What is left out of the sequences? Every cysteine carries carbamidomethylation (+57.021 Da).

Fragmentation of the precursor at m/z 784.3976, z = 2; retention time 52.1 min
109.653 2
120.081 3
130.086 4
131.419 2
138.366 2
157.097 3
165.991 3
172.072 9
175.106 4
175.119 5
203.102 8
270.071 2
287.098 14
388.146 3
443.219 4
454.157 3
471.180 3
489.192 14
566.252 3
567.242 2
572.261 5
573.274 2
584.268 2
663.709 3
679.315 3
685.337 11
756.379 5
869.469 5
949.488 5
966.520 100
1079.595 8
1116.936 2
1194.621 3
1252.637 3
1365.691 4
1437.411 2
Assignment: TTNGDIPLAIEHMR - confident
Modifications: none | Molecular formula: C66H110N20O22S | Observed mass: 1566.781 Da | Residues whose order the peaks leave open: N3-G4, H12-M13
Explained peaks:
966.520 y8
287.098 int NGD
489.192 b5
685.337 y5
172.072 int NG
203.102 b2
1079.595 y9
949.488 y8-NH3
572.261 y4
869.469 y7
175.119 y1
756.379 y6
1365.691 y12
175.106 a2
443.219 y3
1194.621 y10
471.180 b5-H2O
388.146 int TNGD
584.268 b6-H2O

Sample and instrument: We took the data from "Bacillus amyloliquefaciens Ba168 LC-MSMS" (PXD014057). Sample from Bacillus amyloliquefaciens. Shotgun proteomic profiling of the secreted proteins of the biocontrol strain Bacillus amyloliquefaciens Ba168 to identify antimicrobial proteins active against apple blue mold (Penicillium expansum). A single culture supernatant protein sample was analysed; no comparative groups. The proteins were cleaved with trypsin. Instrument | Q Exactive.